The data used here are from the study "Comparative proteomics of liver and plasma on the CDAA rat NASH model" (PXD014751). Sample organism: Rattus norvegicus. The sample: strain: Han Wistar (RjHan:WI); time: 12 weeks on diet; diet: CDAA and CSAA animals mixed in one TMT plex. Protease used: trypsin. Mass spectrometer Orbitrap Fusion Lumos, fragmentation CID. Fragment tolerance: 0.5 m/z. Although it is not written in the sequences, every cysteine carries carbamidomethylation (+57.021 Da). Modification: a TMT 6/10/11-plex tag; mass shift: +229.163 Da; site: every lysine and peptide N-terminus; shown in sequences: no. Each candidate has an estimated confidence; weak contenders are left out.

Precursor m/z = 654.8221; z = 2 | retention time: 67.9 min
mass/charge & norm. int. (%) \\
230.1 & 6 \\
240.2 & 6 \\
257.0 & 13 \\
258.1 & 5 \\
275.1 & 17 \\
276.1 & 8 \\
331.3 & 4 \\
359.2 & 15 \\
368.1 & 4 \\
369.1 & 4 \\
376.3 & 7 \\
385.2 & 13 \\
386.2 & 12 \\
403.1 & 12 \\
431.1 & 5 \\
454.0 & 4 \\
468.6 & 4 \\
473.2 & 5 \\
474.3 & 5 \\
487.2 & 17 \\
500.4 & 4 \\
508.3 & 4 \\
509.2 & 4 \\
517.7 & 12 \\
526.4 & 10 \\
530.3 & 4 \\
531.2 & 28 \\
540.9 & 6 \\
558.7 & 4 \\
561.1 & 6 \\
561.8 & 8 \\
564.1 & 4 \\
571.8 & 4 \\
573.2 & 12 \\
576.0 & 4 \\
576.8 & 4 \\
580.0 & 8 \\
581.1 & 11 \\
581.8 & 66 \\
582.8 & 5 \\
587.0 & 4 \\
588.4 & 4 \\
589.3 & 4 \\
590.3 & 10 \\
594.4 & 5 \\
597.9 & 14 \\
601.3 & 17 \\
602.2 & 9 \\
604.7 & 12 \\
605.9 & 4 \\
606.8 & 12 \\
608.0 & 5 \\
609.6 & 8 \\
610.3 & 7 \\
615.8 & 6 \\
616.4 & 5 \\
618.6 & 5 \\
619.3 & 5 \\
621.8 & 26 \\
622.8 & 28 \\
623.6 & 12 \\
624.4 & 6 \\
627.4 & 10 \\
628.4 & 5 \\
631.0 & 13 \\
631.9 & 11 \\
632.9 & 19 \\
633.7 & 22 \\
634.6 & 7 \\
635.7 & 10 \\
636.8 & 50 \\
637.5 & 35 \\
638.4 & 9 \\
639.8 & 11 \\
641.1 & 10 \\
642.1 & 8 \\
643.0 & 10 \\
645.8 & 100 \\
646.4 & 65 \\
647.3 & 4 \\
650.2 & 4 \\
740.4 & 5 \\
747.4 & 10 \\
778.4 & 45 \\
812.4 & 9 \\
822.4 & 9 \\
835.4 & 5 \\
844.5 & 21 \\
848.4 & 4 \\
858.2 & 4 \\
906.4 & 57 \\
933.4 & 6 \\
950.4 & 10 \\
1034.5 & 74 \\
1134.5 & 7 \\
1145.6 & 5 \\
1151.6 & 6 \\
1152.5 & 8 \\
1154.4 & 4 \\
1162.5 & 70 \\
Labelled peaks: {"275.1": "y2", "403.1": "y3", "531.2": "y4", "822.4": "y6", "950.4": "y7", "359.2": "b1", "487.2": "b2", "778.4": "b4", "906.4": "b5", "1034.5": "b6", "1162.5": "b7", "257.0": "y2-H2O", "385.2": "y3-H2O", "933.4": "y7-NH3", "1145.6": "b7-NH3", "1134.5": "a7", "645.8": "p-H2O++"}
Best candidate: EQYQQQQQ, 99%
Molecular formula: C52[13C]4H86N15[15N]O20
Error: -0.9 ppm
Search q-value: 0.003
Cleavage: one end was not made by the enzyme
Residues the ladder does not order: Y3-Q4